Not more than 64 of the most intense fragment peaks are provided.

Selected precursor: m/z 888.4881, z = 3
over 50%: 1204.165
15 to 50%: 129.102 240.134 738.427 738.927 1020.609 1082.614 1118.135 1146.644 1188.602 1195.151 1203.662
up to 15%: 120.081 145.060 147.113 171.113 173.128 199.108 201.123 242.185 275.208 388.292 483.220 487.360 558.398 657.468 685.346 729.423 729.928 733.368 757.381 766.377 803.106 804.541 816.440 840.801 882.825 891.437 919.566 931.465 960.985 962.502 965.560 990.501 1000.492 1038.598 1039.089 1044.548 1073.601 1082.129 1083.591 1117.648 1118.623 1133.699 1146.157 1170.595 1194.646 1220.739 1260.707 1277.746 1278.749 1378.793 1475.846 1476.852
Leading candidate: GSLN(+0.98)GASFRVPTPTGSLTDFVAVLKK
Confidence: 0.60
Lower-ranked matches: nothing close
Neutral mass: 2662.442 Da
Assigned peaks: y1 at 147.113; y2 at 275.208; y3 at 388.292; y4 at 487.360; y5 at 558.398; y6 at 657.468; y7 at 804.541; y8 at 919.566; y9 at 1020.609; y10 at 1133.699; y11 at 1220.739; y12 at 1277.746; y13 at 1378.793; y14 at 1475.846; y14^2+ at 738.427; y19^2+ at 1038.598; y22^2+ at 1146.157; y23^2+ at 1203.662; b2 at 145.060; b9 at 891.437; b10 at 990.501; b12 at 1188.602; y1-H2O at 129.102; y12-NH3 at 1260.707; y14-H2O^2+ at 729.423; y20-NH3^2+ at 1073.601; y23-H2O^2+ at 1194.646; y23-NH3^2+ at 1195.151; b3-H2O at 240.134; b6-H2O at 483.220; b12-H2O at 1170.595; b14-NH3^2+ at 685.346; a10 at 962.502; internal-VA at 171.113; internal-SL-CO at 173.128; internal-PT at 199.108; internal-SL at 201.123; internal-LK at 242.185; imm(F) at 120.081; y14-H2O^2+ iso1 at 729.928; y14^2+ iso1 at 738.927; y12 iso1 at 1278.749; y14 iso1 at 1476.852

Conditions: Organism of origin: Akkermansia muciniphila ATCC BAA-835. The sample: strain: MucT (ATCC BAA-835); material: cells; medium: basal medium; treatment: vehicle control; time: 21 h. Digest: trypsin. The spectra come from Orbitrap Exploris 480, and fragmentation was by HCD.